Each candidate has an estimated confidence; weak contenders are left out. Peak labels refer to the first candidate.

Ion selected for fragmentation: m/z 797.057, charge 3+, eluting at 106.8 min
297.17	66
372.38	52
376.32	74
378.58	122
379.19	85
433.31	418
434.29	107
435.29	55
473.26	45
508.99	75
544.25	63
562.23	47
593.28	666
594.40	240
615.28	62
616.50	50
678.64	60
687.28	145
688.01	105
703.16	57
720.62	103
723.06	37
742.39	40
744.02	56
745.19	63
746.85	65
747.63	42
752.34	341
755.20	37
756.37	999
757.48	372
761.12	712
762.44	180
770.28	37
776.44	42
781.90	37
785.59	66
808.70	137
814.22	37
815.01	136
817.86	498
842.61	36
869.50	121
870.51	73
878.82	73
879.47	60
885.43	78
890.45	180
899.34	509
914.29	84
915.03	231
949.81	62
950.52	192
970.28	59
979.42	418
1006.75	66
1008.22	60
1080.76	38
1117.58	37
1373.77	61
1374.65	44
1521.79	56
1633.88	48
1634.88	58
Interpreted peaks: y1 = 376.32, y2 = 433.31, y3 = 593.28, y3 2+ = 297.17, y4 = 756.37, y4 2+ = 378.58, y5 = 869.50, y6 2+ = 508.99, y14 2+ = 914.29, y16 2+ = 1006.75, b5 = 562.23, b7 = 762.44, b13 = 1373.77, b13 2+ = 687.28, b14 2+ = 761.12, b15 = 1633.88, b15 2+ = 817.86, b16 2+ = 899.34, b17 2+ = 979.42, b4-H2O = 473.26, b15-H2O 2+ = 808.70, y10 2+ or y17 3+ = 720.62, b14-H2O 2+ or b14-NH3 2+ = 752.34, y2 13C = 434.29, y3 13C = 594.40, y4 13C = 757.48, y5 13C = 870.51, b13 13C = 1374.65, b15 13C = 1634.88
Peptide call: ETFLAAEGMHTGQFIYC(+57.02)GK(+229.16) (99%)
Molecular formula: C104[13C]4H162N25[15N]O31S2
Share of listed intensity explained: 74%
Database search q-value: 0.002
From protein: 60S ribosomal protein L8-3 (PAPYR_2809, A0ABQ8UP62)
Position in protein: 567-585
Taxon: Paratrimastix pyriformis
Observed mass: 2388.149 Da

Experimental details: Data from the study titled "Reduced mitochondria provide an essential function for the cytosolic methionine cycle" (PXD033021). Source organism: Paratrimastix pyriformis. The sample: material: cells; tmt channels: differential centrifugation subcellular fractions (LOPIT). The digestion used trypsin. Acquisition: CID on Orbitrap Fusion. Expect fragment mass errors of up to 0.5 m/z.